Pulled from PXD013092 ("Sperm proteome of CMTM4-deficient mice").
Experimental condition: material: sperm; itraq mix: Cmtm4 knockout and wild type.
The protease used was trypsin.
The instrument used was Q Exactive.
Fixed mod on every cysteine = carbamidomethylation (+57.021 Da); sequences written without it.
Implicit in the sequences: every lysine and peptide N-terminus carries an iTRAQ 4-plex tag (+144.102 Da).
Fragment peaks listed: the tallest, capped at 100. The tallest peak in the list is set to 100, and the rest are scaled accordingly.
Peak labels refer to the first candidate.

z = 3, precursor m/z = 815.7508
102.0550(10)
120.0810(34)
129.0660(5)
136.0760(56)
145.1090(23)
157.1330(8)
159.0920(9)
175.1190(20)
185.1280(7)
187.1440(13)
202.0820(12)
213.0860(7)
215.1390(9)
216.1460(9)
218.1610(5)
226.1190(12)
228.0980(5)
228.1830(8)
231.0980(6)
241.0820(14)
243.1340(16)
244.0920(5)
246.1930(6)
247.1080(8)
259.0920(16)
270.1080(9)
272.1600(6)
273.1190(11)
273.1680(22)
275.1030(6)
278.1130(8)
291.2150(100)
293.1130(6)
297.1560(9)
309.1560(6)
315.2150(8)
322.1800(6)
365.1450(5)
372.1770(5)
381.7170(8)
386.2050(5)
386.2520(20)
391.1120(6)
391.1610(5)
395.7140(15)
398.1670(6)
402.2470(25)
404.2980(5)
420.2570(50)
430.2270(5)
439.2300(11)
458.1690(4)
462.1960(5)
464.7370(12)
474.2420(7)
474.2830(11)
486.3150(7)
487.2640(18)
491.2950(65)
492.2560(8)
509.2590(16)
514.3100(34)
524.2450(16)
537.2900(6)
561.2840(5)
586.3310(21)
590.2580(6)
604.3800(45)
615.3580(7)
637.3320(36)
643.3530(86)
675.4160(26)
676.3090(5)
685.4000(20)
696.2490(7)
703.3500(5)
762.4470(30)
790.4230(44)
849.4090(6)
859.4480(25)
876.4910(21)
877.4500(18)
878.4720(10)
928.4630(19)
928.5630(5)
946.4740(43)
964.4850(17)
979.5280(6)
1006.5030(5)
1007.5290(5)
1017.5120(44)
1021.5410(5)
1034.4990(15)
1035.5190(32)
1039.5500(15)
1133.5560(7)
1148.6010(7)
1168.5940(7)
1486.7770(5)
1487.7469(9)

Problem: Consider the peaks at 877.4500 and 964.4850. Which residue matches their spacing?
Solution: A difference of 87.0350 is observed; it matches serine (S), residue mass 87.0320.

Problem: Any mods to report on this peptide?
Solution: No, none to report.

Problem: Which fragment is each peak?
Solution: y1 +K = 291.2150 | y2 +E = 420.2570 | y3 +A = 491.2950 | y4 +L = 604.3800 | y5 +A = 675.4160 | y6 +S = 762.4470 | y7 +N = 876.4910 | y8 +Y = 1039.5500 | y9 +E = 1168.5940 | b1 +Q = 273.1680 | b2 +L = 386.2520 | b3 +Q = 514.3100 | b4 +E = 643.3530 | b5 +F = 790.4230 | b6 +S = 877.4500 | b7 +S = 964.4850 | b8 +A = 1035.5190 | b9 +I = 1148.6010 | y2-H2O = 402.2470 | y8-H2O = 1021.5410 | b6-H2O = 859.4480 | b7-H2O = 946.4740 | b8-H2O = 1017.5120 | a3 = 486.3150 | a4 = 615.3580 | a8 = 1007.5290 | internal AI-CO = 157.1330 | internal AI = 185.1280 | internal NS = 202.0820 | internal IE-CO = 215.1390 | internal EE-CO = 231.0980 | internal EE-H2O = 241.0820 | internal IE = 243.1340 | internal EE = 259.0920 | internal SAI = 272.1600 | internal NSA = 273.1190 | internal EY-H2O = 275.1030 | internal YN = 278.1130 | internal EY = 293.1130 | internal YNS = 365.1450 | internal IEE = 372.1770 | internal NSAL = 386.2050 | E immonium = 102.0550 | F immonium = 120.0810 | Y immonium = 136.0760 | intact tag = 145.1090

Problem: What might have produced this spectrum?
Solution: QLQEFSSAIEEYNSALAEK
Posterior probability: 99%

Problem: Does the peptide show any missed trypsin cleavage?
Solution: Zero.

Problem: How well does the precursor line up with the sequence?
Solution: A theoretical m/z of 815.7511 puts the error at -0.4 ppm.

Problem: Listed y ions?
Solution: y1, y2, y3, y4, y5, y6, y7, y8 and y9.